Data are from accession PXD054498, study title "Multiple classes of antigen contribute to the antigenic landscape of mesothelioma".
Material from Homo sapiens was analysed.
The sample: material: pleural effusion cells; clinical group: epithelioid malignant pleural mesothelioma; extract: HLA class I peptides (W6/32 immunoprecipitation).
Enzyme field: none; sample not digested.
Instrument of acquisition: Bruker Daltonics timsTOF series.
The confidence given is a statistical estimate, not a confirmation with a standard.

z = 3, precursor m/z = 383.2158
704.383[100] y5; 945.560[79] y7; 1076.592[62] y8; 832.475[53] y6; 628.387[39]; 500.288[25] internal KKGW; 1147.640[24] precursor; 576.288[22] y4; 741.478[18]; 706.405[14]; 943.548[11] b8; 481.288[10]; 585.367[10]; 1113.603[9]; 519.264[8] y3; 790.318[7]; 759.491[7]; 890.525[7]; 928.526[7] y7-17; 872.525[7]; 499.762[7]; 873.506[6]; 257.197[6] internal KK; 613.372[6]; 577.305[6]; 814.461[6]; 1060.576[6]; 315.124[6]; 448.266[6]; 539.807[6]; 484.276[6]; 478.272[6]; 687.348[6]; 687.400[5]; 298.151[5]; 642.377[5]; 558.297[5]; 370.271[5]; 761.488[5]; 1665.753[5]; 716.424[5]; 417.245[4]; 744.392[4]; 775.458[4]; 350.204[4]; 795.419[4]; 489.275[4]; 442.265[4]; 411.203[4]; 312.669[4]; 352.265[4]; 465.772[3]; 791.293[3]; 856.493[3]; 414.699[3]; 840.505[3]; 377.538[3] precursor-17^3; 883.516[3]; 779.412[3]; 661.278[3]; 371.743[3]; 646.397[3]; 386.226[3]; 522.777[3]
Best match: AMLKKGWKW
Est. probability: 99%
Calculated mass: 1146.6372 Da; Intensity explained: 56%; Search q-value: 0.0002; Organism: Homo sapiens; Precursor neutral mass: 1146.626 Da; Order taken from the database: W7-K8